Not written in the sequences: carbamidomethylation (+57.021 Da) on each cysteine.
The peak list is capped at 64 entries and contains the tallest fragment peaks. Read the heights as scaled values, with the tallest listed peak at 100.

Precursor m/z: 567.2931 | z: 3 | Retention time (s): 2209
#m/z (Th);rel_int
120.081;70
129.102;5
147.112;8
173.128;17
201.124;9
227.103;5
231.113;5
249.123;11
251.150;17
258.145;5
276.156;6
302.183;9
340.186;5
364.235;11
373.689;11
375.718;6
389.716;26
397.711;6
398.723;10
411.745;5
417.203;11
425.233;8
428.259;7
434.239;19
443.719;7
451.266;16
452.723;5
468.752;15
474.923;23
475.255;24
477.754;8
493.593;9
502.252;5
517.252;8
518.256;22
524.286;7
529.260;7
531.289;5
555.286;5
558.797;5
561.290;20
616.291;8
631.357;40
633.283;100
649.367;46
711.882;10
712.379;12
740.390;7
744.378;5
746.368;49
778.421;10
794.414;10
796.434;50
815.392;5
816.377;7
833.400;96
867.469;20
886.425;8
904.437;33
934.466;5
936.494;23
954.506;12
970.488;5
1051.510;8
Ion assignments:
- y(1) +K, 147.112
- y(2) +E, 276.156
- y(4) +NQ, 518.256
- y(5) +D, 633.283
- y(6) +L, 746.368
- y(6)^2+, 373.689
- y(7) +S, 833.400
- y(7)^2+, 417.203
- y(8) +A, 904.437
- y(8)^2+, 452.723
- y(9) +F, 1051.510
- b(2) +LH, 251.150
- b(3) +L, 364.235
- b(4) +S, 451.266
- b(6) +PT, 649.367
- b(7) +F, 796.434
- b(7)^2+, 398.723
- b(8) +A, 867.469
- b(8)^2+, 434.239
- b(9) +S, 954.506
- b(9)^2+, 477.754
- y(1)-H2O, 129.102
- y(2)-H2O, 258.145
- y(7)-H2O, 815.392
- y(7)-NH3, 816.377
- y(8)-H2O, 886.425
- y(8)-H2O^2+, 443.719
- y(9)-H2O^2+, 517.252
- b(6)-H2O, 631.357
- b(7)-H2O, 778.421
- b(7)-H2O^2+, 389.716
- b(8)-H2O^2+, 425.233
- b(9)-H2O, 936.494
- b(9)-H2O^2+, 468.752
- prec-H2O^3+, 561.290
- LS-CO internal, 173.128
- LS internal, 201.124
- TF-H2O internal, 231.113
- TF internal, 249.123
- immonium F, 120.081
Possible identities:
1. LHLSPTFASLDNQEK (99%)
Modified residues: none
Monoisotopic mass: 1698.8577 Da
Precursor error: -0.1 ppm
Observed mass: 1698.857 Da

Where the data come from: Sample details: run type: standard. Peptides were fragmented with HCD. These are synthetic peptides, not a digest.